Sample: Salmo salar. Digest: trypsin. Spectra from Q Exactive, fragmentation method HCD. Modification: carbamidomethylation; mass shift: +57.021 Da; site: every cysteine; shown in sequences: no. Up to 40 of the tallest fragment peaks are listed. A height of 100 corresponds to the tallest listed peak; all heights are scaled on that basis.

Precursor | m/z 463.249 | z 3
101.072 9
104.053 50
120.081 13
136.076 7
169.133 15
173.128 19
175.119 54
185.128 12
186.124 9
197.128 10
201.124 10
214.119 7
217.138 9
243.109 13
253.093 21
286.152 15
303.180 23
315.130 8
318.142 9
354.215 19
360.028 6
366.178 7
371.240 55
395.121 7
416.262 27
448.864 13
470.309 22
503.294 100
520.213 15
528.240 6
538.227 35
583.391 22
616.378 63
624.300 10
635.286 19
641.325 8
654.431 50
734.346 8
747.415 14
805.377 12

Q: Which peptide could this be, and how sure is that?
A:
  VNQGELMLSLQR	confident

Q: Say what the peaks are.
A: immonium Q 101.072, immonium M 104.053, int LS-CO 173.128, y1 175.119, a2 186.124, int LS 201.124, b2 214.119, int NQ 243.109, y2-NH3 286.152, y2 303.180, int QGE 315.130, y3 416.262, y4 503.294, b5 528.240, y5 616.378, b6-NH3 624.300, b6 641.325, y6 747.415
Apparently also in the isolation window: DHLGDPVALVPVR (3+), giving b2 253.093, b3 366.178, y3 371.240, y4 470.309, b5 538.227, y5 583.391, y6 654.431, b7 734.346